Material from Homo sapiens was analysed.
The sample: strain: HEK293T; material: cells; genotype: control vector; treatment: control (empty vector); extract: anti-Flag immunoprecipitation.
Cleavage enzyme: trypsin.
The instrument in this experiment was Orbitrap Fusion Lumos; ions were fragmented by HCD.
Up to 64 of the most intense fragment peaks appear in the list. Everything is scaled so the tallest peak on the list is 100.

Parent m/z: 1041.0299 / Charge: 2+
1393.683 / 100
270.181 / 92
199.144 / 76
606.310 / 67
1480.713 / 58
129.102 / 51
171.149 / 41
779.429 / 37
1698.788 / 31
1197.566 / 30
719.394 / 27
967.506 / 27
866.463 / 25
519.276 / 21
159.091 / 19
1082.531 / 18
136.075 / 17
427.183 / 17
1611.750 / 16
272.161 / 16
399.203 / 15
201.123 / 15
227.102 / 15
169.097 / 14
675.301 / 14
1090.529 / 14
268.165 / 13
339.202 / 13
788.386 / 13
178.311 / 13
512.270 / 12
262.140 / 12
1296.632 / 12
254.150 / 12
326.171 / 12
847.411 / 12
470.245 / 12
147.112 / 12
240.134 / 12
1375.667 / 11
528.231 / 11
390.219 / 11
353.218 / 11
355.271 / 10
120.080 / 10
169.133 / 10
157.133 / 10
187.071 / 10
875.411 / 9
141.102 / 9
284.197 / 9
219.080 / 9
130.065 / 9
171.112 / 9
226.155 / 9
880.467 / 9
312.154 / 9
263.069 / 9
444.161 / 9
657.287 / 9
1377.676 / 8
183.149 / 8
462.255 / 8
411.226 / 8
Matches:
1) VVALSMSPVDDTFISGSLDK [99%]
PTMs: none
Precursor mass error: +2.6 ppm
Bond coverage: 17 of 19
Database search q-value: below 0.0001
Protein: WD repeat-containing protein 82 (WDR82, Q6UXN9)
Annotation:
1393.683 / 100 = y13+
270.181 / 92 = b3+
199.144 / 76 = b2+
606.310 / 67 = y6+
1480.713 / 58 = y14+
129.102 / 51 = y1-H2O+
171.149 / 41 = a2+
779.429 / 37 = ?
1698.788 / 31 = y16+
1197.566 / 30 = y11+
719.394 / 27 = y7+
967.506 / 27 = y9+
866.463 / 25 = y8+
519.276 / 21 = y5+
159.091 / 19 = ?
1082.531 / 18 = y10+
136.075 / 17 = ?
427.183 / 17 = int(PVDD)
1611.750 / 16 = y15+
272.161 / 16 = int(ALS)
399.203 / 15 = ?
201.123 / 15 = int(LS)
227.102 / 15 = ?
169.097 / 14 = ?
675.301 / 14 = int(PVDDTF)
1090.529 / 14 = ?
268.165 / 13 = ?
339.202 / 13 = ?
788.386 / 13 = ?
178.311 / 13 = ?
512.270 / 12 = ?
262.140 / 12 = y2+
1296.632 / 12 = y12+
254.150 / 12 = int(ALS-H2O)
326.171 / 12 = ?
847.411 / 12 = ?
470.245 / 12 = ?
147.112 / 12 = y1+
240.134 / 12 = ?
1375.667 / 11 = y13-H2O+
528.231 / 11 = int(PVDDT)
390.219 / 11 = ?
353.218 / 11 = ?
355.271 / 10 = ?
120.080 / 10 = imm. F
169.133 / 10 = ?
157.133 / 10 = ?
187.071 / 10 = ?
875.411 / 9 = ?
141.102 / 9 = ?
284.197 / 9 = int(VAL)
219.080 / 9 = int(SM)
130.065 / 9 = ?
171.112 / 9 = int(VA)
226.155 / 9 = ?
880.467 / 9 = ?
312.154 / 9 = int(PVD)
263.069 / 9 = ?
444.161 / 9 = ?
657.287 / 9 = ?
1377.676 / 8 = ?
183.149 / 8 = ?
462.255 / 8 = y4+
411.226 / 8 = ?